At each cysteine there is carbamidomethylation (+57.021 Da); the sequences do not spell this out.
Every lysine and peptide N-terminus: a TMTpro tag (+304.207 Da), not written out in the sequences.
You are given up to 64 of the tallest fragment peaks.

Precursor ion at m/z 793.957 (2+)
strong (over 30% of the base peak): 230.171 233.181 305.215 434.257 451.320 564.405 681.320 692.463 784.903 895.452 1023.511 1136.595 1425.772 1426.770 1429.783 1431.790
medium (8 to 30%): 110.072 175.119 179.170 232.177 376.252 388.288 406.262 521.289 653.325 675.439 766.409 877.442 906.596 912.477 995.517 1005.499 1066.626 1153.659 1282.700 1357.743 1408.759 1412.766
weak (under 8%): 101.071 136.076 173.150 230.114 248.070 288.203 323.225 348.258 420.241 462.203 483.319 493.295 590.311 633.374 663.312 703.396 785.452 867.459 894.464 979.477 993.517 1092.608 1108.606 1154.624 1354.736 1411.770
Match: ESCITQLK [99%]
Monoisotopic mass: 1585.8995 Da; Share of listed intensity explained: 52%; Source protein: Golgin subfamily A member 4 (GOLGA4, Q13439); Residues: 1338-1345; Species: Homo sapiens; Order not shown by the fragments: I4-T5
Ions assigned: 451.320 (y1), 564.405 (y2), 692.463 (y3), 906.596 (y5), 1066.626 (y6), 1153.659 (y7), 434.257 (b1), 521.289 (b2), 681.320 (b3), 895.452 (b5), 1023.511 (b6), 1136.595 (b7), 675.439 (y3-NH3), 663.312 (b3-H2O), 877.442 (b5-H2O), 1005.499 (b6-H2O), 406.262 (a1), 493.295 (a2), 653.325 (a3), 867.459 (a5), 995.517 (a6), 1108.606 (a7), 230.114 (int(TQ)), 248.070 (int(SC)), 462.203 (int(SCIT)), 101.071 (immonium Q), 305.215 (intact tag)

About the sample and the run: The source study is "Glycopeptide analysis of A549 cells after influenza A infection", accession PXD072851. Host proteins cross-linked to influenza A haemagglutinin were knocked down by siRNA in A549 cells, and the effect on the host proteome and on haemagglutinin glycosylation after infection was measured. Full proteome and glycopeptide-enriched samples were TMT-labelled, pooled and pre-fractionated before LC-MS/MS; these runs are full-proteome fractions of one TMT set. Sample details: organism: Homo sapiens; influenza A virus; strain: A549; material: cells; fraction: F14. Digestion of the proteins employed trypsin. Tandem mass spectra were obtained by HCD.